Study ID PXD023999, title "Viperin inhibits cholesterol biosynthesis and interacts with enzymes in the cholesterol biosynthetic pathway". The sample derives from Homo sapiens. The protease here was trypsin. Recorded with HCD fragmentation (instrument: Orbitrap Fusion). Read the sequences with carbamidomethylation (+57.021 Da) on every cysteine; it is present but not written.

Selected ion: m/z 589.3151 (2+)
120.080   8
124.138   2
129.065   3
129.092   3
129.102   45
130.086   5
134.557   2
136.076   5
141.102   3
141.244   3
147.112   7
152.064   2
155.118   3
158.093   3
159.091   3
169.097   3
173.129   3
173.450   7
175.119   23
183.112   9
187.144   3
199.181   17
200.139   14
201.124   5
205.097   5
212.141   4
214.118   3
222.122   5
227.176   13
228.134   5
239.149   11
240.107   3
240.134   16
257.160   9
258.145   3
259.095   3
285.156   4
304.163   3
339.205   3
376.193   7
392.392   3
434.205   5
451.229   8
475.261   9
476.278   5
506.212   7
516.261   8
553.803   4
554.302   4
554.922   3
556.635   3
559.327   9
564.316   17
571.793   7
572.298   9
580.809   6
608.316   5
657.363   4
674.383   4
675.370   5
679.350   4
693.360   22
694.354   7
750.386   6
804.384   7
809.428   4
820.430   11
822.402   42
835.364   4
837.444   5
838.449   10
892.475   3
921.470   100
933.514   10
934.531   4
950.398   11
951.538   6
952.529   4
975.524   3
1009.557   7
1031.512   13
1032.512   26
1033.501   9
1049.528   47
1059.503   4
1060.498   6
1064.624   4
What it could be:
1) KQVEELFER: secure, 99%
Modifications: none; Elemental formula: C52H84N14O17; Monoisotopic mass: 1176.6139 Da; Error: +1.5 ppm; Explained intensity: 51%; Backbone bonds with an ion: 8 of 8; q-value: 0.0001; Organism: Homo sapiens; Observed mass: 1176.616 Da; Order taken from the database: none
Labelled peaks:
120.080: imm(F)
158.093: y(1)-NH3
175.119: y(1)
200.139: internal-QV-CO
228.134: internal-QV
239.149: b(2)-H2O
240.134: b(2)-NH3
257.160: b(2)
259.095: internal-EE
304.163: y(2)
339.205: b(3)-NH3
434.205: y(3)-NH3
451.229: y(3)
516.261: y(8)-H2O^2
564.316: y(4)
580.809: p-NH3^2
693.360: y(5)
804.384: y(6)-H2O
822.402: y(6)
921.470: y(7)
1031.512: y(8)-H2O
1032.512: y(8)-NH3
1049.528: y(8)